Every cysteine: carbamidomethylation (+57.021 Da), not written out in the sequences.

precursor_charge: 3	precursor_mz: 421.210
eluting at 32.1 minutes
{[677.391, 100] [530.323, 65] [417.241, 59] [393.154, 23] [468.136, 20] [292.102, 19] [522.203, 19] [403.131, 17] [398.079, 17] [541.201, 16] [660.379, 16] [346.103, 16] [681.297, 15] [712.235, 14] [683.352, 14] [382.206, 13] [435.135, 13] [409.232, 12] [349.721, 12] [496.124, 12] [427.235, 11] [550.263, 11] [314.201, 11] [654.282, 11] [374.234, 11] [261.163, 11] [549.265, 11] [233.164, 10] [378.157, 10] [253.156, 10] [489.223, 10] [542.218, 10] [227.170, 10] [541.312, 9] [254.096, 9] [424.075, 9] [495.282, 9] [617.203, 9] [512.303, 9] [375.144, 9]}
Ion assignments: y3 417.241, y4 530.323, y9-NH3++ 549.265, y5-NH3 660.379, y5 677.391
Sequences that fit:
* FQGDHFLLER (prob. 0.30)
* other (prob. 0.70)
Observed mass: 1260.608 Da

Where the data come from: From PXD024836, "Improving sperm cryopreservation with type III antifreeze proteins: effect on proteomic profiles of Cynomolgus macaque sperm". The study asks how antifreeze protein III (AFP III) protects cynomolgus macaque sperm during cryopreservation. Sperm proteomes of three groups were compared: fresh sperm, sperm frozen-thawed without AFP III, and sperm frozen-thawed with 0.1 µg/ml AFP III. Conditions of this sample: organism: Macaca fascicularis; material: sperm. For digestion, trypsin was used. Recorded on timsTOF Pro.